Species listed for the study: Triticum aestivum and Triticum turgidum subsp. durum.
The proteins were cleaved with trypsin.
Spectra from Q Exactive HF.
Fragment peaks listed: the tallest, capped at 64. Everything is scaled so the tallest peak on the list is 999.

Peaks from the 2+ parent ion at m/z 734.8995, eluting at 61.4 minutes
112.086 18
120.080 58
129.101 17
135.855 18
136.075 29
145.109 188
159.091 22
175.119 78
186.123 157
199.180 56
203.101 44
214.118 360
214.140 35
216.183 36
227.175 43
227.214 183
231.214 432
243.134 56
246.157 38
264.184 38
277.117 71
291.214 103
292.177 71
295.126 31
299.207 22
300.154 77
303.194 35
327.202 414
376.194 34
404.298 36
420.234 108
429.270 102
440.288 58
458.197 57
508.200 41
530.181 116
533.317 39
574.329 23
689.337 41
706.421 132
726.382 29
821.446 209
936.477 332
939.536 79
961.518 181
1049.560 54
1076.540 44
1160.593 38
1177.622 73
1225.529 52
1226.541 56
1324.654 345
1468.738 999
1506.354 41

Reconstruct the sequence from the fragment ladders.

Precursor at m/z 734.8995 and 2+, hence neutral mass 1467.784 Da.

Starting from water plus a proton (19.018), the y series reads from the C-terminus:
y1 175.119: +156.101 = R
y2 246.157: +71.038 = A
y? 706.421: +460.264 = an open gap
y? 821.446: +115.025 = D
y? 936.477: +115.031 = perhaps D
y? 1049.560: +113.083 = L/I
y? 1177.622: +128.062 = Q
MH+ exceeds the last y ion by 291.17, corresponding to F with the terminal +144.10

The b ions, taken from the N-terminus, build up from a proton (1.007):
b1 292.177: +291.170 = F with the terminal +144.10
b2 420.234: +128.057 = Q
b3 533.317: +113.083 = L/I

These steps get as far as [iTRAQ4plex]-FQL[gap 115.031]D[gap 460.264]AR, leaving the gaps open. Any L could be I.

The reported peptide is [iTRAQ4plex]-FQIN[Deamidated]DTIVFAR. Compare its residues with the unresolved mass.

Gap 115.031 -> N[Deamidated] (115.027)
Gap 460.264 -> TIVF (460.269)
Total: 1467.784 Da calculated, 1467.784 Da from the precursor.

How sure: 99%
Explained peaks:
ion	m/z
immonium R-NH3	112.086
immonium F	120.080
whole tag	145.109
y1	175.119
y2	246.157
a1	264.184
b1	292.177
y5++	303.194
y3-NH3	376.194
b2	420.234
b3	533.317
y6	706.421
parent-NH3++	726.382
y7	821.446
y8	936.477
y9	1049.560
y10-NH3	1160.593
y10	1177.622